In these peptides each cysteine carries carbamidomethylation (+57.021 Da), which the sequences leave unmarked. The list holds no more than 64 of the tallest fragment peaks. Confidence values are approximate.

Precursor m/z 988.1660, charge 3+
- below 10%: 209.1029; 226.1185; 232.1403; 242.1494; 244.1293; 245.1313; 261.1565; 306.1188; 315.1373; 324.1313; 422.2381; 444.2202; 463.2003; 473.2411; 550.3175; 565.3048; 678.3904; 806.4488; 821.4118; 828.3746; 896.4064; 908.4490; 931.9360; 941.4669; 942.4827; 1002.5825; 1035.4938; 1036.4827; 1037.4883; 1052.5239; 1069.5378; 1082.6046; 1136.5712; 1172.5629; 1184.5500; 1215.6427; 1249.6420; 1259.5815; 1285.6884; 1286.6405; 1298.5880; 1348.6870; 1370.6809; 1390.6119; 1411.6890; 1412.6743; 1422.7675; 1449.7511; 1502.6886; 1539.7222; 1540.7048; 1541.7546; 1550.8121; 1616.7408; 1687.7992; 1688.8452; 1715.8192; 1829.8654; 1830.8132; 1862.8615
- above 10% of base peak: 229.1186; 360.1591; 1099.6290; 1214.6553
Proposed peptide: DLMLMSHLQDNIQHADPPVQILYNR selected as M+1
Probability correct: 90%
Formula: C129H205N37O39S2; Theoretical neutral mass: 2960.4637 Da; Order not fixed by the main ion series: D1-L2, M5-H7, P18-V19, L22-R25
Fragment matches: internal-HA at 209.10, b2 at 229.12, internal-LQ at 242.15, internal-LM at 245.13, internal-HAD at 324.13, b3 at 360.16, internal-PPVQ at 422.24, b4 at 473.24, y9++ at 550.32, y4 at 565.30, y5 at 678.39, y6 at 806.45, b7 at 828.37, b16++ at 931.94, b8 at 941.47, y8 at 1002.58, b9 at 1069.54, y9-NH3 at 1082.60, y9 at 1099.63, b10 at 1184.55, y10 at 1214.66, y11 at 1285.69, b11 at 1298.59, b12 at 1411.69, y12 at 1422.77, b13 at 1539.72, y13 at 1550.81, b16 at 1862.86

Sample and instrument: The sample was obtained from Homo sapiens. enzyme=trypsin. Peptide fragmentation: HCD.